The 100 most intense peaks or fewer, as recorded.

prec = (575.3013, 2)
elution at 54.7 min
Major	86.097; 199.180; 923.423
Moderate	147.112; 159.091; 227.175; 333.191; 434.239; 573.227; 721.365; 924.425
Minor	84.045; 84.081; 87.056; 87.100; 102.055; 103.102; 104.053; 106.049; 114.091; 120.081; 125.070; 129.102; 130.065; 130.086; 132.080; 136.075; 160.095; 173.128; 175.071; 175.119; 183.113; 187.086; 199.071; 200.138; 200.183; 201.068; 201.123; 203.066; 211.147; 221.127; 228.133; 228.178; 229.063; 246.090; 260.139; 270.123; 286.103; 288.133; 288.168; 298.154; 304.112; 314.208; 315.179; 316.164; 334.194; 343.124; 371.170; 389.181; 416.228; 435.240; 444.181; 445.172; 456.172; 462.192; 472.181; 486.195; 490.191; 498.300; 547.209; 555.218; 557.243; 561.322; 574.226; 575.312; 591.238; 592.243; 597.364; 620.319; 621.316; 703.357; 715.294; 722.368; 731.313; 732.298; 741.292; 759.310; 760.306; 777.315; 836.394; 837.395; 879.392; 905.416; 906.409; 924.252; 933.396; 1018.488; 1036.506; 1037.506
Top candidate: LISDTWTWK
How sure: very strong, 99%
Lower-ranked matches: none in contention
Molecular formula: C55H80N12O15
Intensity explained: 88%
Cleavages seen: 8 of 8
Identified fragments: y1 at 147.11, y2 at 333.19, y3 at 434.24, y4 at 620.32, y5 at 721.37, y6 at 836.39, y7 at 923.42, y8 at 1036.51, b2 at 227.18, b3 at 314.21, y1-H2O at 129.10, y1-NH3 at 130.09, y2-H2O at 315.18, y2-NH3 at 316.16, y3-H2O at 416.23, y5-H2O at 703.36, y7-H2O at 905.42, y8-H2O at 1018.49, a2 at 199.18, internal IS-CO at 173.13, internal SD-CO at 175.07, internal IS-H2O at 183.11, internal IS at 201.12, internal SD at 203.07, internal TW-CO at 260.14, internal TW-H2O at 270.12, internal SDT-H2O at 286.10, internal TW at 288.13, internal SDT at 304.11, internal TWT-H2O at 371.17, internal TWT at 389.18, internal SDTW at 490.19, K-NH3 immonium at 84.08, L/I immonium at 86.10, W immonium at 159.09, L/I immonium iso1 at 87.10, W immonium iso1 at 160.10, a2 iso1 at 200.18, b2 iso1 at 228.18, y2 iso1 at 334.19, y3 iso1 at 435.24, y4 iso1 at 621.32, y5 iso1 at 722.37, y6 iso1 at 837.40, y7 iso1 at 924.43, y8 iso1 at 1037.51

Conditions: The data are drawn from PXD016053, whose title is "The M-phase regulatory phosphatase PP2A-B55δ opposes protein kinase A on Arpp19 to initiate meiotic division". Sample from Xenopus laevis. Proteolytic enzyme: trypsin. Spectra from Q Exactive Plus.